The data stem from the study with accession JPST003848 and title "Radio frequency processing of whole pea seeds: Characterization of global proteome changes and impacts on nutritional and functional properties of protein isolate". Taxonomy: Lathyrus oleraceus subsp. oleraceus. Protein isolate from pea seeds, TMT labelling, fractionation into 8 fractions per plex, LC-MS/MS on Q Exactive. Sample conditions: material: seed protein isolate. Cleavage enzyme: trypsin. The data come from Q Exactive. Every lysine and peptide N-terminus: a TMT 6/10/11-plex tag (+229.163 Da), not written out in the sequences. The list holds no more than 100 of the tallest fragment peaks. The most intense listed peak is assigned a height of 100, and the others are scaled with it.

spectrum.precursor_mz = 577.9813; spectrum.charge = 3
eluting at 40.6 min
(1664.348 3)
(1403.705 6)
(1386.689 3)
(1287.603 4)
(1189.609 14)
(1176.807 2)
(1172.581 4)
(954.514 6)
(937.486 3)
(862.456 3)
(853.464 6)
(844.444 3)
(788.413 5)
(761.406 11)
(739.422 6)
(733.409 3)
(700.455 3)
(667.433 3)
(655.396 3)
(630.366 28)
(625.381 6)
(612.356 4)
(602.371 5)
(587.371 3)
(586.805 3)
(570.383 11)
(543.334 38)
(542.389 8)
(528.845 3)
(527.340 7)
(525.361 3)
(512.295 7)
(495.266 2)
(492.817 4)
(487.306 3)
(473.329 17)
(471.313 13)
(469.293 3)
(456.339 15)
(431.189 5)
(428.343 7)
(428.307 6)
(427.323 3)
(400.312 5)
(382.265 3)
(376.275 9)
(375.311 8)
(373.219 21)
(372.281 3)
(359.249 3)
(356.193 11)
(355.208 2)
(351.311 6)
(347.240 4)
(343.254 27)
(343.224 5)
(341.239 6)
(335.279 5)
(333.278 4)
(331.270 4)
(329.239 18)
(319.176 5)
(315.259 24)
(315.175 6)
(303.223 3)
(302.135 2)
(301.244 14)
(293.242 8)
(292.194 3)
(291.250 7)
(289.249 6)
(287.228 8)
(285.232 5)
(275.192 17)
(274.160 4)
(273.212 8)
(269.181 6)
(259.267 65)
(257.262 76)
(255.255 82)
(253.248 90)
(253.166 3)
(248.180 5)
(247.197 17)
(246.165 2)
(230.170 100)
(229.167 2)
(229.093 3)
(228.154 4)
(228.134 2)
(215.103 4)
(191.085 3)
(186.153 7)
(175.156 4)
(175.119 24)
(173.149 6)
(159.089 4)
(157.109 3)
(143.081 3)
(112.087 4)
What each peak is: [(175.119, "y1 +R"), (373.219, "y3 +PT"), (1189.609, "y10"), (1403.705, "y12 +VD"), (329.239, "b1 +V"), (428.307, "b2 +V"), (543.334, "b3 +D"), (630.366, "b4 +S"), (761.406, "b5 +M"), (862.456, "b6 +T"), (157.109, "y1-H2O"), (355.208, "y3-H2O"), (356.193, "y3-NH3"), (512.295, "y4-NH3"), (625.381, "y5-NH3"), (739.422, "y6-NH3"), (853.464, "y7-NH3"), (954.514, "y8-NH3"), (1172.581, "y10-NH3"), (1287.603, "y11-NH3"), (1386.689, "y12-NH3"), (612.356, "b4-H2O"), (844.444, "b6-H2O"), (301.244, "a1"), (400.312, "a2"), (602.371, "a4"), (733.409, "a5"), (302.135, "int VDS"), (112.087, "immonium R-NH3"), (230.170, "tag ion")]
Ranked matches:
1) VVDSMTNNLRPTR [fairly confident]
Modifications: only the fixed ones | Share of listed intensity explained: 34% | Bonds covered: 8 of 12 | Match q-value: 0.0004 | Source protein: Pyruvate kinase (KIW84_064783, A0A9D5A6L6) | Location: 314-326 | Order not fixed by the main ion series: N7-R10, P11-T12